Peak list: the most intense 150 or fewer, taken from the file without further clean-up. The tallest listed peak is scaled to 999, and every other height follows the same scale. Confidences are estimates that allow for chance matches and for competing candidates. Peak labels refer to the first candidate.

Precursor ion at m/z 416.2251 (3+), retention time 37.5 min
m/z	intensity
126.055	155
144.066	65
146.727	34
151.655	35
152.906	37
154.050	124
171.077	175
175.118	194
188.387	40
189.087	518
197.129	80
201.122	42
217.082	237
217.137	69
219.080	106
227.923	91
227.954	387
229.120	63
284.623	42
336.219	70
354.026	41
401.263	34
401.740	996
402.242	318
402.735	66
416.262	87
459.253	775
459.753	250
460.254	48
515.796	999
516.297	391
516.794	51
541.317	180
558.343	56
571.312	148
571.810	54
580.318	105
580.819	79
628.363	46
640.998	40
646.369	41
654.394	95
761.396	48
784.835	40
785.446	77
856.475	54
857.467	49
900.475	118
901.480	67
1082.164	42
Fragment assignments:
y1 175.118
y4 558.343
y5++ 336.219
y6++ 401.740
y7++ 459.253
y8++ 515.796
y9++ 580.318
b2 217.082
y4-NH3 541.317
y6-NH3 785.446
y7-NH3 900.475
y9-H2O++ 571.312
a2 189.087
int ID-CO 201.122
int ID 229.120
y6++ 13C 402.242
y7++ 13C 459.753
y7++ 13C2 460.254
y8++ 13C 516.297
y8++ 13C2 516.794
y9-H2O++ 13C 571.810
y9++ 13C 580.819
y7-NH3 13C 901.480
Peptide call: SEIDMLNIRR
Confidence in the match: secure
Modified residues: none
Elemental formula: C51H91N17O17S
Precursor error: +2.8 ppm
Intensity explained: 73%
Residues whose order the peaks leave open: N7-R9

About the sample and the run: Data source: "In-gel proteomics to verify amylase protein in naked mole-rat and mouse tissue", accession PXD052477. Organisms in this study: Mus musculus and Heterocephalus glaber. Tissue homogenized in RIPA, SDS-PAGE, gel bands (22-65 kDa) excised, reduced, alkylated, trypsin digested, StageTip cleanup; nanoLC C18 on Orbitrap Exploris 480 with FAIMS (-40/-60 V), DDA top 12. Sample details: extract: in-gel tryptic digest. Protein digestion was performed with trypsin. Run on Orbitrap Exploris 480, fragmented with HCD.